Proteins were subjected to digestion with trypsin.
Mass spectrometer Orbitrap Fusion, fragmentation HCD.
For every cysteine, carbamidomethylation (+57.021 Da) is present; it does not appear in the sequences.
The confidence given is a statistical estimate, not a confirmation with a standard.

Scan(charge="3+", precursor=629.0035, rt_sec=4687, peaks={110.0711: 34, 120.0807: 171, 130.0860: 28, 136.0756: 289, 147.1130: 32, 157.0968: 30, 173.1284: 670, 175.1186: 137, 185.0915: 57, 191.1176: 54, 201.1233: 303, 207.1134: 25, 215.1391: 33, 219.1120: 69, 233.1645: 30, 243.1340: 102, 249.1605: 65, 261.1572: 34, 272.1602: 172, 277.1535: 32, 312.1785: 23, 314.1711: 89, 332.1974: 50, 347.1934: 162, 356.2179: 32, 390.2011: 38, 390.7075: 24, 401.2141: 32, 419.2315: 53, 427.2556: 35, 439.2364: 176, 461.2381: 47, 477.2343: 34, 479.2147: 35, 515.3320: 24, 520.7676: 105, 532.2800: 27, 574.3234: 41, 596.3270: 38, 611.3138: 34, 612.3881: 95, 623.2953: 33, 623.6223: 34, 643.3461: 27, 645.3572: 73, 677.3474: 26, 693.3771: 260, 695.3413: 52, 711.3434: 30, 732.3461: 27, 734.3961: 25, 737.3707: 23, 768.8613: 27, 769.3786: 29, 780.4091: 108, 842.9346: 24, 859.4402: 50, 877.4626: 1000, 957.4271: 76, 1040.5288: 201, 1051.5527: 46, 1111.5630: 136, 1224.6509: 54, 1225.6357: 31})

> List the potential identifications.
SIAFLELAYPSPGQVHR
Match confidence: confident

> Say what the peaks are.
110.0711 (imm(H)) | 120.0807 (imm(F)) | 136.0756 (imm(Y)) | 157.0968 (int PS-CO) | 173.1284 (a2) | 175.1186 (y1) | 185.0915 (int PS) | 191.1176 (int AF-CO) | 201.1233 (b2) | 215.1391 (int LE-CO) | 219.1120 (int AF) | 233.1645 (int FL-CO) | 243.1340 (int LE) | 261.1572 (int FL) | 272.1602 (b3) | 312.1785 (y2) | 314.1711 (int ELA) | 332.1974 (int IAF) | 347.1934 (y6++) | 356.2179 (int LEL) | 390.2011 (int FLE) | 390.7075 (y7++) | 401.2141 (b4-H2O) | 419.2315 (b4) | 427.2556 (int LELA) | 439.2364 (y8++) | 461.2381 (int AFLE) | 477.2343 (int ELAY) | 520.7676 (y9++) | 596.3270 (y5) | 643.3461 (b6-H2O) | 677.3474 (y12++) | 693.3771 (y6) | 780.4091 (y7) | 842.9346 (y15++) | 877.4626 (y8) | 1040.5288 (y9) | 1111.5630 (y10) | 1224.6509 (y11)

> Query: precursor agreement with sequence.
The deviation from the calculated m/z of 629.0037 is -0.4 ppm.

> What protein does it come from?
Laminin subunit alpha-5 (Lama5, F1MAN8), residues 1743 to 1759.